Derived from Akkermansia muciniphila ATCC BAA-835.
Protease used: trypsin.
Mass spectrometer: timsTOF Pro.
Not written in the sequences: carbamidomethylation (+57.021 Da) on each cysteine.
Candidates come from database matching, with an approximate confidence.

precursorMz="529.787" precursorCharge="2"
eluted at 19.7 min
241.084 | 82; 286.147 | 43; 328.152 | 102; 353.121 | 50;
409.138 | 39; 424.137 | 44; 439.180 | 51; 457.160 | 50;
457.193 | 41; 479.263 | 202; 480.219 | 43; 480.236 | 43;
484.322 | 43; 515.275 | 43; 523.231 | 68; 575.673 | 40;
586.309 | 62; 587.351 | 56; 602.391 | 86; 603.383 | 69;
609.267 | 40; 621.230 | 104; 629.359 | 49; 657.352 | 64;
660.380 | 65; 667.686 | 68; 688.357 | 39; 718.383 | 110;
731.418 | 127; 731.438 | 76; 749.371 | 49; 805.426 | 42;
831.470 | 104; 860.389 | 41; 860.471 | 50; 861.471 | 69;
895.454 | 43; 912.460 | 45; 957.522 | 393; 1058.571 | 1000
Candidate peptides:
  TPEEAASLIK - very high, 99%
PTMs: none
Formula: C46H79N11O17
Explained intensity: 53%
Cleavages seen: 5 of 9
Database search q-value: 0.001
Source protein: Succinate CoA transferase (Amuc_0206, B2UMA1)
Taxon: Akkermansia muciniphila
Precursor neutral mass: 1057.559 Da
Peptide ends: one end was not made by the enzyme
Order not shown by the fragments: A5-I9
Matched peaks:
241.084 | 82 unknown; 286.147 | 43 unknown; 328.152 | 102 b3; 353.121 | 50 unknown;
409.138 | 39 unknown; 424.137 | 44 unknown; 439.180 | 51 b4-H2O; 457.160 | 50 unknown;
457.193 | 41 b4; 479.263 | 202 y9++; 480.219 | 43 unknown; 480.236 | 43 unknown;
484.322 | 43 unknown; 515.275 | 43 unknown; 523.231 | 68 unknown; 575.673 | 40 unknown;
586.309 | 62 unknown; 587.351 | 56 unknown; 602.391 | 86 y6; 603.383 | 69 unknown;
609.267 | 40 unknown; 621.230 | 104 unknown; 629.359 | 49 unknown; 657.352 | 64 unknown;
660.380 | 65 unknown; 667.686 | 68 unknown; 688.357 | 39 unknown; 718.383 | 110 unknown;
731.418 | 127 unknown; 731.438 | 76 y7; 749.371 | 49 unknown; 805.426 | 42 unknown;
831.470 | 104 unknown; 860.389 | 41 unknown; 860.471 | 50 y8; 861.471 | 69 unknown;
895.454 | 43 unknown; 912.460 | 45 b9; 957.522 | 393 y9; 1058.571 | 1000 precursor